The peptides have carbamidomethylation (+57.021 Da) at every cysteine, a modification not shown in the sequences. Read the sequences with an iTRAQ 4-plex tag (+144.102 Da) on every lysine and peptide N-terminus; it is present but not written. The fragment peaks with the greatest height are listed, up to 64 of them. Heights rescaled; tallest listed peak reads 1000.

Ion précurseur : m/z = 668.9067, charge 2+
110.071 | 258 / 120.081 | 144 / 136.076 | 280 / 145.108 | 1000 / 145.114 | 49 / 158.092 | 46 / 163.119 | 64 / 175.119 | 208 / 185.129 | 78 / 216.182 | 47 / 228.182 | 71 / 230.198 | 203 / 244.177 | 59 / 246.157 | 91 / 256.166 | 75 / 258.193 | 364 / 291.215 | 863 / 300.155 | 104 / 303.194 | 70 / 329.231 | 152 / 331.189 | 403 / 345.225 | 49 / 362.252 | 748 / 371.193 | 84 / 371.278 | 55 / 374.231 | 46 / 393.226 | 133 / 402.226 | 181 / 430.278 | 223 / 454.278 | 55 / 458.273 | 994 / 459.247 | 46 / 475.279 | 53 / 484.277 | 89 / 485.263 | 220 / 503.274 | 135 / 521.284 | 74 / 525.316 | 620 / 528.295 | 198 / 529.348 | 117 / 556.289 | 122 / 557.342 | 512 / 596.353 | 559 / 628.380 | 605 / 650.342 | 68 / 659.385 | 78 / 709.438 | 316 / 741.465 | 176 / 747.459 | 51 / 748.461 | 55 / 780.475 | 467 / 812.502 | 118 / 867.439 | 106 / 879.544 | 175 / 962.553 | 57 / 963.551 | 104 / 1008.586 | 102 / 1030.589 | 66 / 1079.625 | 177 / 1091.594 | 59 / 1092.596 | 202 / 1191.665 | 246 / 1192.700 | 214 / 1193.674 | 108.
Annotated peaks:
mz,ion
291.215,y1 +K
362.252,y2 +A
525.316,y3 +Y
596.353,y4 +A
709.438,y5 +L
780.475,y6 +A
879.544,y7 +V
1008.586,y8 +E
1079.625,y9 +A
258.193,b1 +L
329.231,b2 +A
458.273,b3 +E
557.342,b4 +V
628.380,b5 +A
741.465,b6 +L
812.502,b7 +A
345.225,y2-NH3
230.198,a1
430.278,a3
529.348,a4
185.129,internal AL
256.166,internal ALA
300.155,internal AEV
371.193,internal AEVA
136.076,immonium Y
145.108,intact tag
Possible identities: {"LAEVALAYAK": "near certain"}
PTMs: only the fixed ones
Elemental formula: C57[13C]6H105N13[15N]2O16
Calculated monoisotopic mass: 1335.8006 Da
Backbone bonds with an ion: 9 of 9
Source protein: Delta-aminolevulinic acid dehydratase (Alad, P10518)
Protein positions: 150-159
Species: Mus musculus

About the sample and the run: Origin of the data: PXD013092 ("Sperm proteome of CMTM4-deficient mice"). The sample under study is from Mus musculus. Sample conditions: material: sperm; itraq mix: Cmtm4 knockout and wild type. Enzyme used for proteolysis: trypsin. Which instrument? Q Exactive.